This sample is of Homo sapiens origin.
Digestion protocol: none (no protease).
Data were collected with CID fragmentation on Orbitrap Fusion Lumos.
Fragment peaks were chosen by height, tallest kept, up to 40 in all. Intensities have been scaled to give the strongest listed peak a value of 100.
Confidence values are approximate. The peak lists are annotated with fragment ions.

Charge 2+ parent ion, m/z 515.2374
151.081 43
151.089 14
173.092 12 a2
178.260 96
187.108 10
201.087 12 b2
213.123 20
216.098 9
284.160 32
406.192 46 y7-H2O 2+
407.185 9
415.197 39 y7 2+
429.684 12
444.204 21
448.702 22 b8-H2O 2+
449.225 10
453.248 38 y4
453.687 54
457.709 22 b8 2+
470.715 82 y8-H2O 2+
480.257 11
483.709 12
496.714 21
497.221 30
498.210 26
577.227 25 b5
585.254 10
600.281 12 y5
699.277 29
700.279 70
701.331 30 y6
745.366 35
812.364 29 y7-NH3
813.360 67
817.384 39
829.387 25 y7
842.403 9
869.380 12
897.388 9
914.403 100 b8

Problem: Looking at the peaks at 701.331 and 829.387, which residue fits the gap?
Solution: Taking the difference yields 128.056, in agreement with glutamine (Q), residue mass 128.059.

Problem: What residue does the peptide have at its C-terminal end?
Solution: Proline, symbol P.

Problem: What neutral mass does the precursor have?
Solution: 1028.460 Da, the result of (m/z minus 1.00728) times 2.

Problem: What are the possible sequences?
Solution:
1. AEQTM[Oxidation]SHLP	secure, 99%